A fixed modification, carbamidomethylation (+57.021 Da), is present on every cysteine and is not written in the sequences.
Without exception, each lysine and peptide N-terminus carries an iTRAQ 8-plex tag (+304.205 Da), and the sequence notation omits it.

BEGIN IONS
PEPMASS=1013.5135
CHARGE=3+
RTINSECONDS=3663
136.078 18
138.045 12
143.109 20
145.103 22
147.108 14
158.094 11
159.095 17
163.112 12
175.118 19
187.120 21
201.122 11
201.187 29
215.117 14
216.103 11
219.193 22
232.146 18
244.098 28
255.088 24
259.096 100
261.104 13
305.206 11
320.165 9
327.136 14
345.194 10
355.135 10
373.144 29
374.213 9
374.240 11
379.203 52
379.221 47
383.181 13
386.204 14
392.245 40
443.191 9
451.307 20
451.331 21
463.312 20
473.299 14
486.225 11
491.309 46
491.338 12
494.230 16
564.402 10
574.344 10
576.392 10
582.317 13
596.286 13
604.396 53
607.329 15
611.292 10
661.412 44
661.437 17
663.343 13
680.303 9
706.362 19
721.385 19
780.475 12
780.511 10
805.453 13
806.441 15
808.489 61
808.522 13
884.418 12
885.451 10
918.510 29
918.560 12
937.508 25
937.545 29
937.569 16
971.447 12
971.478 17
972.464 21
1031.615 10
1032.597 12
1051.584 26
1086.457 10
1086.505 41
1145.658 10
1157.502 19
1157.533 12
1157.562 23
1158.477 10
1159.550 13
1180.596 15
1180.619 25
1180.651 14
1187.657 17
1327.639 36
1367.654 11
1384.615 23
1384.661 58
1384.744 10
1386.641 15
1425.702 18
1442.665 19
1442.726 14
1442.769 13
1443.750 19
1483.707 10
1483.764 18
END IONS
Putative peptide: SVLGFENEFDLVGGLADSYNLDFGR (prob. 0.99)
Precursor error: +6.9 ppm
Cleavages seen: 20 of 24
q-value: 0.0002
Neutral mass: 3037.519 Da
Order not fixed by the main ion series: F9-D10, G14-L15, Y19-N20, F23-G24
Marked peaks: 808.489: b5, 1384.661: y13, 604.396: b3, 379.203: y3, 491.309: b2, 661.412: b4, 1086.505: y9, 392.245: b1, 1327.639: y12, 937.545: b6, 1051.584: b7, 1180.619: b8, 463.312: a2, 175.118: y1, 136.078: imm. Y, 1425.702: b10-NH3, 494.230: y4, 607.329: y5, 1442.726: b10, 215.117: y2-NH3, 473.299: b2-H2O, 884.418: y7, 1157.533: y10, 971.447: y8, 158.094: y1-NH3, 486.225: y8^2, 576.392: a3, 1483.707: y14

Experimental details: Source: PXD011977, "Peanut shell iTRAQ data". Organism of origin: Arachis hypogaea. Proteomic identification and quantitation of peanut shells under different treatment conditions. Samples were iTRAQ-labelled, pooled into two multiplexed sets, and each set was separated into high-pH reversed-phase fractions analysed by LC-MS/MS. Sample conditions: run type: fraction series; material: shell; extract: high-pH reversed-phase peptide fraction; itraq channels: mixed treatment conditions. Protease: trypsin. MS/MS acquired on TripleTOF 5600.